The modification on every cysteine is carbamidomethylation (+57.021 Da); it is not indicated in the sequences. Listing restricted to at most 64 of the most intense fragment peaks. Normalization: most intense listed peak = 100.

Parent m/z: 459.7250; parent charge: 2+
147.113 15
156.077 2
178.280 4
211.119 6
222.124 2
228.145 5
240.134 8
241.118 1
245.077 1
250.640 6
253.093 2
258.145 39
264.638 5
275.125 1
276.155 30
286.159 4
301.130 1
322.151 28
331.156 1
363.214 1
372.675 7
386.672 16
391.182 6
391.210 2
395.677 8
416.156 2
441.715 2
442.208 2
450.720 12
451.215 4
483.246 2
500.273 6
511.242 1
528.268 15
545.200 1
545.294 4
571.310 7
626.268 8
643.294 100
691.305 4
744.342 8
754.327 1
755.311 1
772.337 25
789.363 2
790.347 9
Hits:
1) ARYHDEK (confidence 0.99)
PTMs: none | Molecular formula: C39H59N13O13 | Calculated monoisotopic mass: 917.4355 Da | Bonds covered: 5 of 6 | Order not shown by the fragments: A1-R2
Marked peaks: 147.113 -> y1 | 211.119 -> b2-NH3 | 228.145 -> b2 | 245.077 -> int(DE) | 253.093 -> int(HD) | 258.145 -> y2-H2O | 264.638 -> b4²⁺ | 276.155 -> y2 | 301.130 -> int(YH) | 322.151 -> b5²⁺ | 363.214 -> a3 | 386.672 -> b6²⁺ | 391.182 -> y3 | 391.210 -> b3 | 416.156 -> int(YHD) | 450.720 -> prec-H2O²⁺ | 451.215 -> prec-NH3²⁺ | 500.273 -> a4 | 511.242 -> b4-NH3 | 528.268 -> b4 | 545.200 -> int(YHDE) | 626.268 -> b5-NH3 | 643.294 -> b5 | 691.305 -> y5 | 744.342 -> a6 | 754.327 -> b6-H2O | 755.311 -> b6-NH3 | 772.337 -> b6

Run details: Species in the dataset: Homo sapiens and Mus musculus. Recorded for this sample: genotype: JMJD5 catalytically dead mutant. Proteins were proteolysed with trypsin. Instrument = Orbitrap Fusion Lumos; fragmentation = HCD.